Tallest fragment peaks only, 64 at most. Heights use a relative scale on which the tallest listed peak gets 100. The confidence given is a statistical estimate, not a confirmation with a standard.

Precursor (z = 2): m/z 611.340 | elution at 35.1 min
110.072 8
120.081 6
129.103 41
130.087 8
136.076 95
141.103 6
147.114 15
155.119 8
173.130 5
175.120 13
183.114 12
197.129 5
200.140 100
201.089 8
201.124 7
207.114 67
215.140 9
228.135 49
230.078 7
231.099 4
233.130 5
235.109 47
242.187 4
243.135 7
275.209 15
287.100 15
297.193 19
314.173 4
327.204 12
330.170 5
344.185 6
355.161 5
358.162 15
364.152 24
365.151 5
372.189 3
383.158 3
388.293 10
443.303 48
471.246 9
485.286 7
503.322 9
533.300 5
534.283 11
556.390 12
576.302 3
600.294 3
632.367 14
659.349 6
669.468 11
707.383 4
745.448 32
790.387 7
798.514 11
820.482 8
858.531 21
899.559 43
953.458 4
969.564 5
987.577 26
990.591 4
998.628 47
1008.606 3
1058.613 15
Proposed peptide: YAEILEDLKK
Match probability: 0.99
Modifications: none
Elemental formula: C56H92N12O18
Share of listed intensity explained: 46%
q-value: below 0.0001
Residues the ladder does not order: none
Annotation:
110.072 8 ?
120.081 6 ?
129.103 41 y1-H2O
130.087 8 y1-NH3
136.076 95 imm(Y)
141.103 6 ?
147.114 15 y1
155.119 8 ?
173.130 5 ?
175.120 13 ?
183.114 12 ?
197.129 5 ?
200.140 100 ?
201.089 8 ?
201.124 7 ?
207.114 67 a2
215.140 9 ?
228.135 49 ?
230.078 7 ?
231.099 4 ?
233.130 5 ?
235.109 47 b2
242.187 4 ?
243.135 7 ?
275.209 15 y2
287.100 15 ?
297.193 19 ?
314.173 4 AEI internal
327.204 12 ?
330.170 5 ?
344.185 6 ?
355.161 5 ?
358.162 15 LED internal
364.152 24 b3
365.151 5 ?
372.189 3 ?
383.158 3 ?
388.293 10 y3
443.303 48 ?
471.246 9 ILED internal
485.286 7 y8-H2O²⁺
503.322 9 y4
533.300 5 ?
534.283 11 ?
556.390 12 ?
576.302 3 ?
600.294 3 ?
632.367 14 y5
659.349 6 ?
669.468 11 ?
707.383 4 ?
745.448 32 y6
790.387 7 ?
798.514 11 ?
820.482 8 ?
858.531 21 y7
899.559 43 ?
953.458 4 ?
969.564 5 y8-H2O
987.577 26 y8
990.591 4 ?
998.628 47 ?
1008.606 3 ?
1058.613 15 y9

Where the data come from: The protease used was trypsin. Tandem mass spectra were obtained by HCD.